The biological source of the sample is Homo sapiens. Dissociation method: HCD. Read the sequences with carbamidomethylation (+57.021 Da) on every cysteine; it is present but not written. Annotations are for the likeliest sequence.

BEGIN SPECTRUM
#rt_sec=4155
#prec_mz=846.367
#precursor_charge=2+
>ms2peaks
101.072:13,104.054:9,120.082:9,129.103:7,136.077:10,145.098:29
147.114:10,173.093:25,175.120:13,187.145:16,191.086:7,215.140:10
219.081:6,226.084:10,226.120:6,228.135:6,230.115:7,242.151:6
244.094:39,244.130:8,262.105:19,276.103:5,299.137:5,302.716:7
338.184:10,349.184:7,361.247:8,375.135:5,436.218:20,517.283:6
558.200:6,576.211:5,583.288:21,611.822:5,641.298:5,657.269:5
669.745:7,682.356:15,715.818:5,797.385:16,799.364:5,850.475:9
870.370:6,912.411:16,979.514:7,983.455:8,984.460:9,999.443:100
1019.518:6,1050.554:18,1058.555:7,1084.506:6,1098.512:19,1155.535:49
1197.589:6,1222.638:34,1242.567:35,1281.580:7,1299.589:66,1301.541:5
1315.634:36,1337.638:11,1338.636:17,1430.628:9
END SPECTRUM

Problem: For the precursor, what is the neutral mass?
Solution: Using (m/z − 1.00728) × 2, the mass is 1690.719 Da.

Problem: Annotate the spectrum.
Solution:
  175.120 y1 +R
  349.184 y3 +SS
  436.218 y4 +S
  583.288 y5 +F
  682.356 y6 +V
  797.385 y7 +D
  912.411 y8 +D
  999.443 y9 +S
  1098.512 y10 +V
  1155.535 y11 +G
  1242.567 y12 +S
  1299.589 y13 +G
  1430.628 y14 +M
  715.818 y14^2
  262.105 b3 +SSS
  1281.580 y13-18
  641.298 y13-18^2
  244.094 b3-18
  375.135 b4-18
  576.211 b7-18
  191.086 int(SM-28)
  219.081 int(SM)
  226.120 int(SGV-18)
  244.130 int(SGV)
  276.103 int(SMG)
  104.054 immonium M
  120.082 immonium F

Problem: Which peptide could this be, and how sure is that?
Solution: SSSMGSGVSDDVFSSSR
Confidence: near certain, 99%

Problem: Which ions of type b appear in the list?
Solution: b3.

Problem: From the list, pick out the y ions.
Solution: y1, y3, y4, y5, y6, y7, y8, y9, y10, y11, y12, y13 and y14.

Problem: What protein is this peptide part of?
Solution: Desmoplakin (DSP, P15924), residues 2570 to 2586.